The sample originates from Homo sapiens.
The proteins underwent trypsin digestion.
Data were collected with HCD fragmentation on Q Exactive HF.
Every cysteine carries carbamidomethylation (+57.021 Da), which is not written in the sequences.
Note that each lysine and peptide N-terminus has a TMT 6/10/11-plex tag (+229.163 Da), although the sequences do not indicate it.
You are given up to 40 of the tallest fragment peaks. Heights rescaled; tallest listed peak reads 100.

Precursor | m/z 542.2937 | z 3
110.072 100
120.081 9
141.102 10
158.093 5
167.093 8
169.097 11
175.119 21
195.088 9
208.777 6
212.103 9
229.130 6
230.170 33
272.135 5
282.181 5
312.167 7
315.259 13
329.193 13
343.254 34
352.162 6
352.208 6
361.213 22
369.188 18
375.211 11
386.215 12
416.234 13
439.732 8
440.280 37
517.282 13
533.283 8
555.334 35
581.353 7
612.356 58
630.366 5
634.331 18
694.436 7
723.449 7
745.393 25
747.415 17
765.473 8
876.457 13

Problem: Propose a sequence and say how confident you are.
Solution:
#1 LPDGHELTFPNR (prob. 99%)

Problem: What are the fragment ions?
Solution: 175.119 y1 | 386.215 y3 | 533.283 y4 | 634.331 y5 | 747.415 y6 | 876.457 y7 | 343.254 b1 | 555.334 b3 | 612.356 b4 | 375.211 b5^2 | 439.732 b6^2 | 158.093 y1-NH3 | 272.135 y2-NH3 | 369.188 y3-NH3 | 315.259 a1 | 167.093 internal-GH-CO | 195.088 internal-GH | 212.103 internal-PN | 110.072 H immonium | 120.081 F immonium | 230.170 tag ion
Probably co-isolated: ADTLDPALLRPGR/3 at m/z 541.98, with 329.193 y3 | 416.234 b2 | 517.282 b3 | 630.366 b4 | 745.393 b5